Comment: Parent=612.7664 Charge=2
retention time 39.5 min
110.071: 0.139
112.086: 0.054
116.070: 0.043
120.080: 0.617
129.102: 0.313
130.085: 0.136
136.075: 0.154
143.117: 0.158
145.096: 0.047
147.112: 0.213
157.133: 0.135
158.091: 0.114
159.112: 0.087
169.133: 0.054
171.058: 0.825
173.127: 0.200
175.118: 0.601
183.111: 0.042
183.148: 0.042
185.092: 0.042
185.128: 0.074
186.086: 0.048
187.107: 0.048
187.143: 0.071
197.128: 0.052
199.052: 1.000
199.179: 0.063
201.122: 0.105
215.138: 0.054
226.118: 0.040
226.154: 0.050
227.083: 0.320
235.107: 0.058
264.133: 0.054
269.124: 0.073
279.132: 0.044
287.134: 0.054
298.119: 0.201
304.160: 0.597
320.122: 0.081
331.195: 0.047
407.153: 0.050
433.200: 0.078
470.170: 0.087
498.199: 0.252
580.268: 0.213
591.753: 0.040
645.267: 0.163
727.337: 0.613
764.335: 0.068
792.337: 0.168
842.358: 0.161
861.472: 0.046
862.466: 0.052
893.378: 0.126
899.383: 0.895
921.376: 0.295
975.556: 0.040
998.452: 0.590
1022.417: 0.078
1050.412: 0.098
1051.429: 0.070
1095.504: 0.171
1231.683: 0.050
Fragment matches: no ion series assigned
First choice: unassigned
Neutral mass: 1223.518 Da

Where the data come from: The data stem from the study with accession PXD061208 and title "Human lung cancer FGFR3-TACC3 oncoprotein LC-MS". Sample origin: Homo sapiens. RIPA lysis, anti-FLAG M2 bead immunoprecipitation, FASP trypsin digestion; nanoLC (C18, 60 min gradient) on Orbitrap Exploris 480 with FAIMS (-40/-60 V), DDA HCD, label-free. Sample details: strain: A549; material: cell lysate immunoprecipitate; extract: anti-FLAG immunoprecipitation. The proteins were cleaved with trypsin. Precursors were fragmented using HCD; instrument: Orbitrap Exploris 480.